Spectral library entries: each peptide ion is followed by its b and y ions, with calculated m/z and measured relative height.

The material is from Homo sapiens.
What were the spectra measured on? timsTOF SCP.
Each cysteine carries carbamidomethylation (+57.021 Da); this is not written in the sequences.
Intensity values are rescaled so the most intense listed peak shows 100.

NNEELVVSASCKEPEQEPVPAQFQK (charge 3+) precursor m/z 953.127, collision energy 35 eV
229.093 | 44 b2
275.171 | 37 y2
358.136 | 43 b3
422.240 | 59 y3
457.758 | 74 y8²⁺
487.178 | 86 b4
550.298 | 38 y4
586.309 | 40 y10²⁺
600.262 | 42 b5
621.336 | 33 y5
666.317 | 73 b12²⁺
699.331 | 15 b6
699.357 | 100 y12²⁺
718.388 | 52 y6
730.838 | 53 b13²⁺
798.399 | 42 b7
817.457 | 30 y7
843.886 | 31 b15²⁺
885.431 | 31 b8
907.941 | 40 y15²⁺
914.509 | 45 y8
951.457 | 68 y16²⁺
956.468 | 32 b9
972.436 | 52 b17²⁺
1030.491 | 55 y18²⁺
1043.500 | 37 b10
1043.552 | 20 y9
1080.026 | 65 y19²⁺
1129.560 | 58 y20²⁺
1460.669 | 42 b13

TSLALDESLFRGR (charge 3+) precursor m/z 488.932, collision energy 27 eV
232.140 | 19 y2
268.159 | 9 y4²⁺
302.171 | 14 b3
324.701 | 50 y5²⁺
432.738 | 77 y7²⁺
490.251 | 68 y8²⁺
535.310 | 24 y4
546.793 | 76 y9²⁺
582.312 | 100 y10²⁺
601.319 | 17 b6
638.854 | 52 y11²⁺
648.394 | 23 y5
682.370 | 47 y12²⁺
735.426 | 16 y6
864.469 | 23 y7
979.496 | 18 y8
1163.617 | 11 y10

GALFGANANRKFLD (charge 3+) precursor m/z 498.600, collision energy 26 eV
247.129 | 34 y2
394.197 | 27 y3
432.240 | 31 y7²⁺
489.262 | 68 y8²⁺
524.780 | 40 y9²⁺
553.291 | 100 y10²⁺
626.825 | 39 y11²⁺
683.367 | 22 y12²⁺
792.436 | 17 y6
863.473 | 28 y7
977.516 | 17 y8
1105.575 | 6 y10

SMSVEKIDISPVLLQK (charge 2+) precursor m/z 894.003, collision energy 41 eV
388.255 | 11 y3
534.223 | 59 b5
662.318 | 56 b6
775.402 | 32 b7
784.493 | 27 y7
890.429 | 42 b8
1003.513 | 49 b9
1125.688 | 100 y10

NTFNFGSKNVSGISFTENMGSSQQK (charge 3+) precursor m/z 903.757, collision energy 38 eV
363.166 | 32 b3
403.230 | 47 y3
477.209 | 49 b4
490.262 | 39 y4
505.738 | 7 b9²⁺
555.248 | 85 y10²⁺
555.272 | 39 b10²⁺
577.294 | 29 y5
598.788 | 35 b11²⁺
624.278 | 8 b5
627.299 | 56 b12²⁺
634.315 | 100 y6
672.298 | 49 y12²⁺
681.299 | 51 b6
683.841 | 54 b13²⁺
727.357 | 43 b14²⁺
757.351 | 16 y14²⁺
765.356 | 28 y7
768.331 | 31 b7
800.867 | 49 y15²⁺
851.415 | 35 b16²⁺
879.399 | 46 y8
907.423 | 15 y17²⁺
971.470 | 45 y18²⁺
972.958 | 56 b18²⁺
1008.441 | 18 y9
1010.469 | 17 b9
1038.478 | 9 b19²⁺
1043.497 | 37 y20²⁺
1109.489 | 30 y10
1109.537 | 13 b10
1110.505 | 32 b21²⁺
1196.569 | 7 b11
1247.587 | 52 y23²⁺
1253.591 | 18 b12
1256.558 | 6 y11
1453.707 | 8 b14

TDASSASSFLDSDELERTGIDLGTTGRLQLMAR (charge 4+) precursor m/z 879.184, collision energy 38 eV
217.082 | 72 b2
245.644 | 7 y4²⁺
288.119 | 100 b3
375.151 | 69 b4
377.197 | 54 y3
462.183 | 47 b5
472.777 | 55 y8²⁺
490.281 | 19 y4
533.220 | 46 b6
573.824 | 59 y10²⁺
602.335 | 41 y11²⁺
618.339 | 35 y5
620.252 | 19 b7
658.877 | 78 y12²⁺
716.390 | 51 y13²⁺
801.443 | 68 y15²⁺
851.967 | 46 y16²⁺
967.437 | 16 b10

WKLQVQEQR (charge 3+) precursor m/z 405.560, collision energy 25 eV
303.178 | 47 y2
315.182 | 43 b2
330.177 | 83 y5²⁺
394.206 | 100 y6²⁺
428.266 | 41 b3
432.220 | 82 y3
556.324 | 46 b4
560.279 | 52 y4
655.393 | 29 b5
659.347 | 52 y5
787.406 | 17 y6

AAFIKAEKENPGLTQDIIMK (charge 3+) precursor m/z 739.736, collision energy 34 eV
278.153 | 47 y2
290.150 | 75 b3
391.237 | 16 y3
403.234 | 9 b4
481.273 | 82 y8²⁺
494.777 | 54 b9²⁺
504.321 | 40 y4
531.329 | 51 b5
551.798 | 93 b10²⁺
558.310 | 100 y10²⁺
600.325 | 54 b11²⁺
602.366 | 34 b6
615.332 | 53 y11²⁺
619.348 | 31 y5
628.835 | 28 b12²⁺
685.377 | 35 b13²⁺
731.409 | 66 b7
747.407 | 20 y6
799.930 | 35 b15²⁺
843.940 | 72 y15²⁺
848.455 | 72 y7
857.444 | 30 b16²⁺
859.504 | 33 b8
907.988 | 47 y16²⁺
970.528 | 65 b18²⁺
988.546 | 16 b9
1018.560 | 53 y9
1102.589 | 28 b10
1115.613 | 8 y10

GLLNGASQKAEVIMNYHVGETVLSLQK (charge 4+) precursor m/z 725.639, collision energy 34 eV
275.171 | 36 y2
284.197 | 56 b3
459.269 | 75 y8²⁺
475.287 | 100 y4
526.298 | 56 b6
588.372 | 61 y5
605.843 | 77 y11²⁺
641.362 | 90 b13²⁺
687.440 | 24 y6
744.396 | 22 y13²⁺
809.917 | 43 y14²⁺
866.459 | 63 y15²⁺
915.993 | 64 y16²⁺
917.530 | 46 y8
974.552 | 75 y9
980.514 | 51 y17²⁺
1056.531 | 36 b20²⁺
1069.564 | 57 b11
1073.620 | 34 y10

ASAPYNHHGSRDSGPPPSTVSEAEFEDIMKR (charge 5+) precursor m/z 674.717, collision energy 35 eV
434.254 | 84 y3
468.210 | 32 b9²⁺
469.742 | 70 y7²⁺
534.263 | 25 y8²⁺
547.338 | 28 y4
569.782 | 68 y9²⁺
634.303 | 63 y10²⁺
647.290 | 24 b12²⁺
662.365 | 100 y5
677.819 | 57 y11²⁺
719.316 | 62 b14²⁺
727.353 | 7 y12²⁺
741.331 | 29 b7
767.843 | 74 b15²⁺
791.408 | 37 y6
821.393 | 40 y14²⁺
869.919 | 39 y15²⁺
878.390 | 66 b8
918.446 | 27 y16²⁺
938.476 | 35 y7
958.935 | 30 b19²⁺
1067.519 | 41 y8
1138.556 | 22 y9
1267.599 | 33 y10